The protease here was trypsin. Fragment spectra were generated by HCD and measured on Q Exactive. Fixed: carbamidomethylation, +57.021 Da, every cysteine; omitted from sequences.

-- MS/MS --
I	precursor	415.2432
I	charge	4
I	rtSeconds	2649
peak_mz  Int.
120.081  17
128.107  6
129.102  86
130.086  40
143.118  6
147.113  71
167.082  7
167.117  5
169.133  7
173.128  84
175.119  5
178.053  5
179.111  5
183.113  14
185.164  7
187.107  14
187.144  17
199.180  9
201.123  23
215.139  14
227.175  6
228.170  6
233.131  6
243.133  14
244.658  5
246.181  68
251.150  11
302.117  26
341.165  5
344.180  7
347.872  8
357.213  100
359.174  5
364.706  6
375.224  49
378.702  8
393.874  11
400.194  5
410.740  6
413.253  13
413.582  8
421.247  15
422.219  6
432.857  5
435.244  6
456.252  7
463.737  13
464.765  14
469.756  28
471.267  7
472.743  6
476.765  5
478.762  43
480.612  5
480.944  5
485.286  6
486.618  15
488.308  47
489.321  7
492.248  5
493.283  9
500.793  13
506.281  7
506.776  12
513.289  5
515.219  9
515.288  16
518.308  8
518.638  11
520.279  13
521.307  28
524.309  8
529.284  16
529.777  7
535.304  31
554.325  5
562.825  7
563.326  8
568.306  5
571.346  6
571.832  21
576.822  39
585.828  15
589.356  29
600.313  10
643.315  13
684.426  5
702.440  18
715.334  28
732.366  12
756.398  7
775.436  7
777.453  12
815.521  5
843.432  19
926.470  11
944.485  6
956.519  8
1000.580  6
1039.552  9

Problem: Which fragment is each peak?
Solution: 147.113 (y1 +K); 246.181 (y2 +V); 375.224 (y3 +E); 488.308 (y4 +I); 244.658 (y4++); 589.356 (y5 +T); 702.440 (y6 +L); 815.521 (y7 +I); 486.618 (y12+++); 524.309 (y13+++ +I); 201.123 (b2 +SI); 471.267 (b4 +RN); 600.313 (b5 +E); 715.334 (b6 +D); 843.432 (b7 +K); 422.219 (b7++); 956.519 (b8 +I); 478.762 (b8++); 535.304 (b9++ +L); 585.828 (b10++ +T); 129.102 (y1-H2O); 130.086 (y1-NH3); 228.170 (y2-H2O); 357.213 (y3-H2O); 179.111 (y3-H2O++); 571.346 (y5-H2O); 684.426 (y6-H2O); 777.453 (y13-NH3++); 183.113 (b2-H2O); 469.756 (b8-H2O++); 576.822 (b10-H2O++); 173.128 (a2); 410.740 (p-H2O++++); 187.144 (int. LT-CO); 199.180 (int. IL-CO); 215.139 (int. LT); 227.175 (int. IL); 243.133 (int. IE); 344.180 (int. TIE); 400.194 (int. RNE); 515.219 (int. RNED)

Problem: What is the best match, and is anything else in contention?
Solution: SIRNEDKILTIEVK - 0.99

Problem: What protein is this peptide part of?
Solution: DnaJ homolog subfamily B member 1 (DNAJB1, P25685), residues 196 to 209.

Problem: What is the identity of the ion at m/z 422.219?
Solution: m/z 422.219, ion b7++, the first 7 residues (SIRNEDK), charge 2+.

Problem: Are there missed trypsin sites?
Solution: The sequence shows 2: after R3 and K7.